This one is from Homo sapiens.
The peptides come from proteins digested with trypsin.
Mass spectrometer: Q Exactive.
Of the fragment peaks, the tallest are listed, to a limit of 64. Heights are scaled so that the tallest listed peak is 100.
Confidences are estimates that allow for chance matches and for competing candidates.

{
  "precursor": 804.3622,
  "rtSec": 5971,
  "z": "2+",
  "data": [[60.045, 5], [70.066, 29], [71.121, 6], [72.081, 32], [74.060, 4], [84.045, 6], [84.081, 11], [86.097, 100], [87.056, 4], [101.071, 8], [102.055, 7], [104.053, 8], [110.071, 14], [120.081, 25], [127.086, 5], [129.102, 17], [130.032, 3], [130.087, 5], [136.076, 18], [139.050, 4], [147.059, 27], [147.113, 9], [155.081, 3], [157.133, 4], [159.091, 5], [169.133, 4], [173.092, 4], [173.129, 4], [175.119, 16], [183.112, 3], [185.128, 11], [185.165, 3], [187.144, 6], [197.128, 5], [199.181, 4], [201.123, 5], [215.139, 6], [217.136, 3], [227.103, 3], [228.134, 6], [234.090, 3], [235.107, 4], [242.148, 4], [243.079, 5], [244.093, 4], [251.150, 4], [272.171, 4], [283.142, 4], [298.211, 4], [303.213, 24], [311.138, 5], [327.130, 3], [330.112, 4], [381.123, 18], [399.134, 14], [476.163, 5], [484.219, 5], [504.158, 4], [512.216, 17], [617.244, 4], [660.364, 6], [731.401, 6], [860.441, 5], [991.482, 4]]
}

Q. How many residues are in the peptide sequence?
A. Residue count: 13.

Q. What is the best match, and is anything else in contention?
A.
1) [-17.0265]-QMSC[+71.0371]LMEALEDKR [99%]

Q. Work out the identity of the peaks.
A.
175.119	y1
303.213	y2
660.364	y5
731.401	y6
860.441	y7
991.482	y8
243.079	b2
330.112	b3
504.158	b4
617.244	b5
84.045	a1
476.163	a4
60.045	immonium S
84.081	immonium K-17
86.097	immonium L/I
101.071	immonium Q
102.055	immonium E
104.053	immonium M

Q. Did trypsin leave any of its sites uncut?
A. 1 left uncut: after K12.

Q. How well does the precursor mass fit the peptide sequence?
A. m/z calculated: 804.3649. Resulting error: -3.4 ppm.

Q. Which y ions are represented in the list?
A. y1, y2, y5, y6, y7 and y8.